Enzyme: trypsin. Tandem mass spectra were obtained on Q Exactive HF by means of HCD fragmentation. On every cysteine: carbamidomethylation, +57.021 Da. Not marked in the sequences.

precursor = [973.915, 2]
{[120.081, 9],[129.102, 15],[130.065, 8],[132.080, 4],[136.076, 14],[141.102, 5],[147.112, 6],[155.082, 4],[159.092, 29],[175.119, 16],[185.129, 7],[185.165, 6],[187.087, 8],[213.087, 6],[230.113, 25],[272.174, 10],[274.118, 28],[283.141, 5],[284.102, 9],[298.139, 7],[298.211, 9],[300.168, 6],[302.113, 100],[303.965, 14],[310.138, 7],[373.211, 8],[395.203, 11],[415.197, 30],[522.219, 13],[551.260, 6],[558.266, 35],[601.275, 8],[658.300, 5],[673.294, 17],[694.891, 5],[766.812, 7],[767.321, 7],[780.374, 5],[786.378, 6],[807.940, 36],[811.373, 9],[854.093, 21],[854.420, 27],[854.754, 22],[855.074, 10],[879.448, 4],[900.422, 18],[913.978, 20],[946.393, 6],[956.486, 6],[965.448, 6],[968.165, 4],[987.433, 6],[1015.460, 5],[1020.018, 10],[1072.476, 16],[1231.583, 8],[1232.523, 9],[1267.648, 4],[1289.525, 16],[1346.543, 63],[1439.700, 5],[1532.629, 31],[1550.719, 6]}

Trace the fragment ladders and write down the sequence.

Precursor neutral mass is 1945.815 Da (m/z 973.915, charge state 2+).

y series, read from the C-terminus, starting from water plus a proton (19.018):
y1 175.119: +156.101 = R
y3 395.203: +220.084 = perhaps G + Y (order unknown)
y4 558.266: +163.063 = Y
y5 673.294: +115.028 = D
y6 786.378: +113.084 = L/I
y7 900.422: +114.044 = N
y8 1015.460: +115.038 = D
y9 1072.476: +57.016 = G
y11 1289.525: +217.049 = perhaps C(+57.02) + G (order unknown)
y12 1346.543: +57.018 = G
y13 1532.629: +186.086 = W
Subtracting the last y ion from MH+: 414.19 = a stretch of undetermined residues

b series, read from the N-terminus, beginning at a proton (1.007):
b2 302.113: +301.106 = perhaps D + W (order unknown)
b3 415.197: +113.084 = L/I
b4 601.275: +186.078 = W
b5 658.300: +57.025 = G

Together the steps give [301.106 Da]LWG[217.049 Da]GDNLDY[220.084 Da]R, with each open stretch written as its mass. Mass does not tell L from I, so L stands for either.

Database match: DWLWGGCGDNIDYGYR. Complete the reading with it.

DW weighs 301.106, for the gap of 301.106.
GC(cam) weighs 217.052, for the gap of 217.049.
GY weighs 220.085, for the gap of 220.084.
Peptide mass: 1945.805 Da (calculated).

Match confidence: 0.98
Annotation:
- 136.08: immonium Y
- 159.09: immonium W
- 175.12: y1
- 272.17: int(WL-CO)
- 274.12: a2
- 284.10: b2-H2O
- 300.17: int(WL)
- 302.11: b2
- 395.20: y3
- 415.20: b3
- 558.27: y4
- 601.28: b4
- 658.30: b5
- 673.29: y5
- 766.81: y13++
- 767.32: y13++ 13C
- 786.38: y6
- 900.42: y7
- 1015.46: y8
- 1072.48: y9
- 1289.53: y11
- 1346.54: y12
- 1532.63: y13